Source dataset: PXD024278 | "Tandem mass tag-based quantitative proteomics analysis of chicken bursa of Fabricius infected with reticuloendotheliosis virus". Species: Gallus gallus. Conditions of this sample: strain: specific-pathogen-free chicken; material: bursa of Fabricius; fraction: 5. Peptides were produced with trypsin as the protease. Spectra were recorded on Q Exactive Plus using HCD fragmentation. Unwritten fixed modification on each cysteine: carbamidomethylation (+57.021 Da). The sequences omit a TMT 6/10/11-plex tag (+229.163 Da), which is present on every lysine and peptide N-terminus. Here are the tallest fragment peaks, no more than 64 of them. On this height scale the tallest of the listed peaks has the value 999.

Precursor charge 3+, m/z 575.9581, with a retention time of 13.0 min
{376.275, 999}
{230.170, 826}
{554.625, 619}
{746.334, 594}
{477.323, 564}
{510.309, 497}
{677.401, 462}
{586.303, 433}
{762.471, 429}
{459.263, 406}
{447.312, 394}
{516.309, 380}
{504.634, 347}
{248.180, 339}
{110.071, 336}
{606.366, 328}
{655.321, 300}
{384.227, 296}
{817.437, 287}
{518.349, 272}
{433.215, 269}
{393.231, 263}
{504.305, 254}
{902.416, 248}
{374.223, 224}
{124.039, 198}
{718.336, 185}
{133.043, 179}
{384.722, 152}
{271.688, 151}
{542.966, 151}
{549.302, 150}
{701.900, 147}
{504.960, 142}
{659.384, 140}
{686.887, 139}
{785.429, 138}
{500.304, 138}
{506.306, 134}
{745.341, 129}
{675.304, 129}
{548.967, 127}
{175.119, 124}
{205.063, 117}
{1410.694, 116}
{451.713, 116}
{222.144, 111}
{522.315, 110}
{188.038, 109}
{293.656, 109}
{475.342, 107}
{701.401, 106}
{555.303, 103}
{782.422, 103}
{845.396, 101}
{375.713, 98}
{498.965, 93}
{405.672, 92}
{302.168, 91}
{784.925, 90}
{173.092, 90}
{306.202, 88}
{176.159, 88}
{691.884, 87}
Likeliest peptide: GSPDCVGM(+15.99)AETK - very strong, 99%
Modified residues: oxidation on M8 | Theoretical neutral mass: 1724.8479 Da | Precursor error: +2.6 ppm | Intensity explained: 39% | Protein's organism: Gallus gallus | Neutral mass: 1724.852 Da | Order taken from the database: G1-S2, P3-D4
Ion assignments:
y1+ 376.275
tag ion 230.170
p-CH4SO+++ 554.625
b5+ 746.334
y2+ 477.323
y4+ 677.401
b4+ 586.303
y3+ 606.366
b7+ 902.416
b2+ 374.223
a5+ 718.336
imm(C(cam)) 133.043
y4-H2O+ 659.384
b6+ 845.396